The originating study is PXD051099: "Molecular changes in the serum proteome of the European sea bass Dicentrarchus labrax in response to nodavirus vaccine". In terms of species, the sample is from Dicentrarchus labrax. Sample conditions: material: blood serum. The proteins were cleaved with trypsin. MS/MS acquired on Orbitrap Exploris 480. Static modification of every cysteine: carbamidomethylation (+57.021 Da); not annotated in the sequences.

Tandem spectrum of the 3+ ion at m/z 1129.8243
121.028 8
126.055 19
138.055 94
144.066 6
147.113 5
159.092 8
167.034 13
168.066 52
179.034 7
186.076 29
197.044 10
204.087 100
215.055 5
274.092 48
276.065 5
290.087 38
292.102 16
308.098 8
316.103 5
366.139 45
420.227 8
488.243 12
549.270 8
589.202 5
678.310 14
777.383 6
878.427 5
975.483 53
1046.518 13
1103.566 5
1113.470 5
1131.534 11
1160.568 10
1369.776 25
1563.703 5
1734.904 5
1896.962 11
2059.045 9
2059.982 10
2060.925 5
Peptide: KCDTWSINSMGADGTTVDCQNAPTVEECLK
Reliability: very likely, 90%
Other contenders: none close
Mods: only the fixed ones
Chemical formula: C137H219N39O53S4
Bond coverage: 9 of 29
Observed mass: 3386.451 Da
Residues the ladder does not order: K1-Q20, C28-L29
Annotated peaks:
147.113,y1
159.092,W immonium
420.227,y3
488.243,y8++
549.270,y4
678.310,y5
777.383,y6
878.427,y7
975.483,y8
1046.518,y9
1160.568,y10